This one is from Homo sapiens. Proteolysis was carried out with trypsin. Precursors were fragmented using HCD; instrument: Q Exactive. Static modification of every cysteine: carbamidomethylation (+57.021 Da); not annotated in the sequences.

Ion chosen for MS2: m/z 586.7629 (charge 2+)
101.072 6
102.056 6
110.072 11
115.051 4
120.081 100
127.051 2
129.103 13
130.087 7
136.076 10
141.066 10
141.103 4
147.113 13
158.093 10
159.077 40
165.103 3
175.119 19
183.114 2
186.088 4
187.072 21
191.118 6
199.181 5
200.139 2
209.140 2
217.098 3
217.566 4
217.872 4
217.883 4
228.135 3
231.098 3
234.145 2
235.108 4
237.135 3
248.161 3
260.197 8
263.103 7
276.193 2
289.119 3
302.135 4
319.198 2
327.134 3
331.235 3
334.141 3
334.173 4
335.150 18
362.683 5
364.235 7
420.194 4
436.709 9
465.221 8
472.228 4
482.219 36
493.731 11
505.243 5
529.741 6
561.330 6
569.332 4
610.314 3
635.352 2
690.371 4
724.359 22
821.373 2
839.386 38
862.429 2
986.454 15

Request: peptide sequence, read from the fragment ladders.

A precursor at m/z 586.7629 with charge 2+ means a neutral mass of 1171.511 Da.

From a start of water plus a proton (19.018), the y ions read from the C-terminal end:
y1 175.119: +156.101 = R
y2 335.150: +160.031 = C(+57.02)
y3 482.219: +147.069 = F
y ion 724.359: +242.140 = possibly E + L/I, or K + N
y ion 839.386: +115.027 = D
y ion 986.454: +147.068 = F
The whole peptide (MH+) lies 186.06 above the last y ion, matching possibly W, or A + D, or E + G

From a start of one proton (1.007), the b ions read from the N-terminal end:
b ion 187.072: +186.065 = possibly W, or A + D, or E + G
b ion 334.141: +147.069 = F

What the steps support is <186.065>FD<242.140>FCR; they leave the rest open.

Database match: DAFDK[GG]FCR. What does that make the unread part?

186.065: DA, 186.064 by calculation
242.140: K[GG], 242.138 by calculation
Total: 1171.508 Da calculated, 1171.511 Da from the precursor.

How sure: 99%
Ion assignments: 120.081 -> imm(F), 158.093 -> y1-17, 159.077 -> a2, 175.119 -> y1, 187.072 -> b2, 235.108 -> int FD-28, 263.103 -> int FD, 334.141 -> b3, 335.150 -> y2, 362.683 -> y4(2+), 420.194 -> y5(2+), 482.219 -> y3, 493.731 -> y6(2+), 505.243 -> int FDK[GG], 724.359 -> y4, 821.373 -> y5-18, 839.386 -> y5, 986.454 -> y6